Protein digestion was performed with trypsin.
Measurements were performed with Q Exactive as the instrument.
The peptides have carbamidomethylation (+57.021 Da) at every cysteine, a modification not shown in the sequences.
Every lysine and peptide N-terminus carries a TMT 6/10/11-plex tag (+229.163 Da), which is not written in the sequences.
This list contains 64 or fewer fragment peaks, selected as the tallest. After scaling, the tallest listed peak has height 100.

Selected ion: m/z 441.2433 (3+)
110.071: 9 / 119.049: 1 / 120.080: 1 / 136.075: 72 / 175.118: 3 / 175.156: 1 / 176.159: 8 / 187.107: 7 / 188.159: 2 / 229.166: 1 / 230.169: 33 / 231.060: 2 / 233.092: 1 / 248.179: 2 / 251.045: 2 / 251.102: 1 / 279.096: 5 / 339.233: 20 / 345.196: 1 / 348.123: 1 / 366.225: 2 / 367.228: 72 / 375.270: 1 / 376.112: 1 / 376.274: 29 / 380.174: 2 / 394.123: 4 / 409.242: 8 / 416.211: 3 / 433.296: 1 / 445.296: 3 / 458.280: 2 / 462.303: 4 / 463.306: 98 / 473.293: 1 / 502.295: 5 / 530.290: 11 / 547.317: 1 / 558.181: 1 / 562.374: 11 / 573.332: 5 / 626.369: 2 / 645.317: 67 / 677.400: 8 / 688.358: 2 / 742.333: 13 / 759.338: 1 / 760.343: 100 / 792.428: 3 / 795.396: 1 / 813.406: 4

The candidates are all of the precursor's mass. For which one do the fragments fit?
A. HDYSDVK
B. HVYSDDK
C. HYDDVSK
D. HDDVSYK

C, which is HYDDVSK.

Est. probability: 0.99
Interpreted peaks: {"110.07": "imm H", "136.08": "imm Y", "187.11": "internal-VS", "230.17": "tag ion", "231.06": "internal-DD", "251.10": "internal-YD-CO", "279.10": "internal-YD", "339.23": "a1", "367.23": "b1", "376.27": "y1", "394.12": "internal-YDD", "445.30": "y2-H2O", "463.31": "y2", "502.30": "a2", "530.29": "b2", "562.37": "y3", "645.32": "b3", "677.40": "y4", "742.33": "b4-H2O", "760.34": "b4", "792.43": "y5"}